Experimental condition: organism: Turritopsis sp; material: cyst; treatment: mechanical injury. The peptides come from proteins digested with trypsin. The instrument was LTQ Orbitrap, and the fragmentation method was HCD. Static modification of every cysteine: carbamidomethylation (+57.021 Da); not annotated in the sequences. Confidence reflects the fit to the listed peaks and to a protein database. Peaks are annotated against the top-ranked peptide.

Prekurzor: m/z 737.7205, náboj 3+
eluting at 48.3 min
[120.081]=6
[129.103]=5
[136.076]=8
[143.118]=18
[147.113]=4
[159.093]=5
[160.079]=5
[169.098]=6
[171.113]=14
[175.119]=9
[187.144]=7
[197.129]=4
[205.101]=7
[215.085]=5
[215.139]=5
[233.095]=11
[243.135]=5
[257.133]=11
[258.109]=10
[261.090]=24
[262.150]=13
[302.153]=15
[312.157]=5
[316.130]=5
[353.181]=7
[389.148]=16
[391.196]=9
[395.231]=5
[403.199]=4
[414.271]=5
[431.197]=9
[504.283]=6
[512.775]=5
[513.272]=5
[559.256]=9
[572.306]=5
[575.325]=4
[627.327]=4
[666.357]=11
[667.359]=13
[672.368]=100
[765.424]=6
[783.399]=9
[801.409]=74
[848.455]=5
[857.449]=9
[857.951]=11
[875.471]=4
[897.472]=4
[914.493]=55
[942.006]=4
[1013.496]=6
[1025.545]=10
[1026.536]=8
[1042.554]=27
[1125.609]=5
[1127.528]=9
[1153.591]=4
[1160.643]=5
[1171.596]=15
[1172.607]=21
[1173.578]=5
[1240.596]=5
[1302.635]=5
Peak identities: y1 at 175.119; y2 at 262.150; y8 at 875.471; y10 at 1125.609; y12^2 at 672.368; y16^2 at 857.449; b2 at 215.139; b7 at 666.357; y16-18^2 at 848.455; b2-18 at 197.129; b3-18 at 312.157; a2 at 187.144; imm F at 120.081; y16^2 M+1 at 857.951
Peptide: LTDPAPATTFAHLDANTVLSR (prob. 75%); alternatively something unlisted (prob. 25%)
Measured neutral mass: 2210.140 Da